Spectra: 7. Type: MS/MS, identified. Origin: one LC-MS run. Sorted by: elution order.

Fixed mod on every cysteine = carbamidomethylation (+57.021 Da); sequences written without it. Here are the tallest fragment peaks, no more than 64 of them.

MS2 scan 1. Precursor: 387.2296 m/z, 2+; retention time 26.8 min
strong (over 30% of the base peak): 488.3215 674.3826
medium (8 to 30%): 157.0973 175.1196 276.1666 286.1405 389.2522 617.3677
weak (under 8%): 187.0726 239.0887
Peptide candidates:
  VGEVITR [99%]
Fragment assignments:
- 157.0973: b2
- 175.1196: y1
- 187.0726: internal GE
- 276.1666: y2
- 286.1405: b3
- 389.2522: y3
- 488.3215: y4
- 617.3677: y5
- 674.3826: y6

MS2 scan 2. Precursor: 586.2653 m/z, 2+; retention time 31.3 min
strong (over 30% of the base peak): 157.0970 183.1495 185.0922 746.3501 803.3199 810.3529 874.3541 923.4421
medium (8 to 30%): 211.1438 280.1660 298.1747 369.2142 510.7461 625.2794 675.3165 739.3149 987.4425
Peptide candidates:
  SPIANM(ox)M(ox)GYR [90%]
Fragment assignments:
- 157.0970: a2
- 183.1495: internal PI-28
- 185.0922: b2
- 211.1438: internal PI
- 280.1660: b3-18
- 298.1747: b3
- 369.2142: b4
- 625.2794: y5-64
- 739.3149: y6-64
- 803.3199: y6
- 810.3529: y7-64
- 874.3541: y7
- 923.4421: y8-64
- 987.4425: y8

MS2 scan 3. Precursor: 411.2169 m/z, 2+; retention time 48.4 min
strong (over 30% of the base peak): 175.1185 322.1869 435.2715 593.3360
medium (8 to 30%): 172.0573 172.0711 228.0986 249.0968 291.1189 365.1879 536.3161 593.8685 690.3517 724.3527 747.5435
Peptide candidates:
  GGNGTLFR [99%]
Fragment assignments:
- 172.0711: internal GN
- 175.1185: y1
- 322.1869: y2
- 435.2715: y3
- 536.3161: y4
- 593.3360: y5
- 690.3517: y6-17

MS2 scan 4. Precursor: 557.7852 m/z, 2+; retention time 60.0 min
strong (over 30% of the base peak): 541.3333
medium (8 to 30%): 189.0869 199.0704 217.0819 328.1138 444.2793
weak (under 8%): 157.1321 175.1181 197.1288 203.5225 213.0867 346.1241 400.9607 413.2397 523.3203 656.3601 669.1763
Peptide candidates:
  DTEIDPPLSK [99%]
Fragment assignments:
- 189.0869: a2
- 199.0704: b2-18
- 213.0867: internal DP
- 217.0819: b2
- 328.1138: b3-18
- 346.1241: b3
- 444.2793: y4
- 523.3203: y5-18
- 541.3333: y5
- 656.3601: y6

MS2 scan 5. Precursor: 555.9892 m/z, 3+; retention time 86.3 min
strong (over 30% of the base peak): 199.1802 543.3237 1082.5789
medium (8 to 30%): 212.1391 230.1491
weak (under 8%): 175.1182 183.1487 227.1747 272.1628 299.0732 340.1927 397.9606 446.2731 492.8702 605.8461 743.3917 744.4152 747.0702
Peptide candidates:
  LIGATKPLEAEPGTIR [90%]
Fragment assignments:
- 175.1182: y1
- 199.1802: a2
- 212.1391: internal TK-18
- 227.1747: b2
- 230.1491: internal TK
- 272.1628: y5^2
- 446.2731: y4
- 543.3237: y5
- 605.8461: y11^2
- 743.3917: y7
- 1082.5789: y10

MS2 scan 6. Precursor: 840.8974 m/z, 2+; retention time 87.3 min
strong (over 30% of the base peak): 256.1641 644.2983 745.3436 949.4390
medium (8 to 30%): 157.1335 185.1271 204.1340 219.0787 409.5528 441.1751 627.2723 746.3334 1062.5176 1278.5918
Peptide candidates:
  AIAM(ox)SELGFTPNNDGK [99%]
Fragment assignments:
- 157.1335: a2
- 185.1271: b2
- 204.1340: y2
- 219.0787: internal AM(ox)
- 256.1641: b3
- 627.2723: y6-17
- 644.2983: y6
- 745.3436: y7
- 949.4390: y9
- 1062.5176: y10
- 1278.5918: y12

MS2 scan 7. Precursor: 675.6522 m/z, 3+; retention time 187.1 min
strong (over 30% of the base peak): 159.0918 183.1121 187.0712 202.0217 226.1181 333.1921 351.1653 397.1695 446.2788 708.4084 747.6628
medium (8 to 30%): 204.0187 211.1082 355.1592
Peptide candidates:
  (pyro)-QVADPQESAYNMVYLWK [90%]
Fragment assignments:
- 159.0918: Imm-W
- 183.1121: a2
- 187.0712: internal AD
- 211.1082: b2
- 226.1181: internal PQ
- 333.1921: y2
- 355.1592: internal PQE
- 397.1695: b4
- 446.2788: y3
- 708.4084: y5

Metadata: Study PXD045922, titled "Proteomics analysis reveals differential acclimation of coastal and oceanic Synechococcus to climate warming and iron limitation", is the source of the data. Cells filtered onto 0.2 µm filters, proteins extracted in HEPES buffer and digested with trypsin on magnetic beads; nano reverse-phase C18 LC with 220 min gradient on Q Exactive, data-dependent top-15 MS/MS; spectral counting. Conditions of this sample: organism: Synechococcus sp; material: cells; medium: Aquil synthetic seawater. Digestion enzyme: trypsin. The spectra were recorded on Q Exactive.